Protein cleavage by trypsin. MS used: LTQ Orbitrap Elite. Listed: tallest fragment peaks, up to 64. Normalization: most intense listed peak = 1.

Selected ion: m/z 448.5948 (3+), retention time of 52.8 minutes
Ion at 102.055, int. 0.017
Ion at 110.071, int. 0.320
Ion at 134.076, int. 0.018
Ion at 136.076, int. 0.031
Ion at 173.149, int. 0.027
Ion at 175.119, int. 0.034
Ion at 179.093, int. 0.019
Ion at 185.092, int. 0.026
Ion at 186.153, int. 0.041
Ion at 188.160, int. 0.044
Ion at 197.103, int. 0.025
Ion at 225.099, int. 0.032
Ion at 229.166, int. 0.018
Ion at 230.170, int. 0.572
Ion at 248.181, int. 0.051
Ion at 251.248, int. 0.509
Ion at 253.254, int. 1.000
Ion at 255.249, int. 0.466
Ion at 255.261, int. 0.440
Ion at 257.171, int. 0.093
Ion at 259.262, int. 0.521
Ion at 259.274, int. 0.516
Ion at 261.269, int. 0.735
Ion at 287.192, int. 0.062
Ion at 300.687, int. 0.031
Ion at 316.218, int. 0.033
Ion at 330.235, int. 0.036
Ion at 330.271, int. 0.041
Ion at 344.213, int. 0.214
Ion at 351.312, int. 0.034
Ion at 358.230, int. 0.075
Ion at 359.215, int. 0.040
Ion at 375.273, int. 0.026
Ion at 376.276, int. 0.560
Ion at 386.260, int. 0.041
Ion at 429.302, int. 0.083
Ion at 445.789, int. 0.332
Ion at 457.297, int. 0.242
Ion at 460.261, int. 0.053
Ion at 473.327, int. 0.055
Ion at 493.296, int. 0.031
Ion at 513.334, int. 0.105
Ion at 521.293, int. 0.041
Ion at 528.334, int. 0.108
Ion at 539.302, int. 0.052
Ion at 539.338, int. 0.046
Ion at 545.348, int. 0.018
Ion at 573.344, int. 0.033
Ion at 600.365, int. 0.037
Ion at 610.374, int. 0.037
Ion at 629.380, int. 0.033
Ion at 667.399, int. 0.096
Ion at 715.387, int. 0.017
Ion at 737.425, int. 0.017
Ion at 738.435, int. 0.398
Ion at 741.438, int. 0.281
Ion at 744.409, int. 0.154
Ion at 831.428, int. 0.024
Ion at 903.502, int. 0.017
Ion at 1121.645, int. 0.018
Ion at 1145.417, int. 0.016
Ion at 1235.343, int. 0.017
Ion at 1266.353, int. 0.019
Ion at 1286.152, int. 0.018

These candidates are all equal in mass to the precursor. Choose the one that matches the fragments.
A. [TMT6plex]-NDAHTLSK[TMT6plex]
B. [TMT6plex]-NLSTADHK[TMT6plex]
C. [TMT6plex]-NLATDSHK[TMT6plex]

Selected: C, [TMT6plex]-NLATDSHK[TMT6plex]. Ion types: b and y; matched: 2 for A, 6 for B and 11 for C.

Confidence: 0.99
Annotated peaks: 376.28 y1 +K[TMT6plex]; 513.33 y2 +H; 257.17 y2++; 600.37 y3 +S; 300.69 y3++; 715.39 y4 +D; 344.21 b1 +[TMT6plex]-N; 457.30 b2 +L; 528.33 b3 +A; 629.38 b4 +T; 744.41 b5 +D; 316.22 a1; 429.30 a2; 110.07 Imm-H; 230.17 whole tag